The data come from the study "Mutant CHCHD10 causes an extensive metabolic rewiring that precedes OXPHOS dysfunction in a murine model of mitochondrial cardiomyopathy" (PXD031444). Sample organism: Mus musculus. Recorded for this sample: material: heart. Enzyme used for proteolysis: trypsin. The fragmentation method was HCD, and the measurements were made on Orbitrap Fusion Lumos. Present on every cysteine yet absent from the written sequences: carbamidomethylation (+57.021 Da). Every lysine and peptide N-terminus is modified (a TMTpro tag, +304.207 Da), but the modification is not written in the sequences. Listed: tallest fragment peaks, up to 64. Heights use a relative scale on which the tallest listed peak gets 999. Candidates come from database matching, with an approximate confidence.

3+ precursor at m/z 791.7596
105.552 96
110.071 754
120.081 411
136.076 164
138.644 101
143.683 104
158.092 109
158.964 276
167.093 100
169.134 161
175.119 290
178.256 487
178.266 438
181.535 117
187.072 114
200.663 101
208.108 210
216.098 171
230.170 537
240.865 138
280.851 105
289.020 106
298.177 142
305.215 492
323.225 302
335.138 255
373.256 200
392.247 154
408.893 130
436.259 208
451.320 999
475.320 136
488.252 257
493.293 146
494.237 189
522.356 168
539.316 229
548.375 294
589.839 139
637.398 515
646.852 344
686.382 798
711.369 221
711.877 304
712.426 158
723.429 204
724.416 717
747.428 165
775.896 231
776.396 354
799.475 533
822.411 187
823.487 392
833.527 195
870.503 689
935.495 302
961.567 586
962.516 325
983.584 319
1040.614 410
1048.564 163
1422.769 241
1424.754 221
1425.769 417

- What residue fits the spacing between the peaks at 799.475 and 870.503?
  The residue mass of alanine (A) is 71.037, which matches the gap of 71.028.

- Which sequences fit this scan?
  SFFIALGHDEEVSGEK 99%

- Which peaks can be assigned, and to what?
  110.07 = H immonium, 120.08 = F immonium, 187.07 = int. GE, 305.22 = intact tag, 392.25 = b_1, 451.32 = y_1, 539.32 = b_2, 646.85 = b_9++, 686.38 = b_3, 711.37 = b_10++, 711.88 = b_10++ iso1, 724.42 = y_4, 775.90 = b_11++, 776.40 = b_11++ iso1, 799.48 = b_4, 823.49 = y_5, 870.50 = b_5, 935.50 = y_6-NH3, 983.58 = b_6, 1040.61 = b_7

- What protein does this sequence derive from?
  N-fatty-acyl-amino acid synthase/hydrolase PM20D1 (Pm20d1, Q8C165), residues 182 to 197.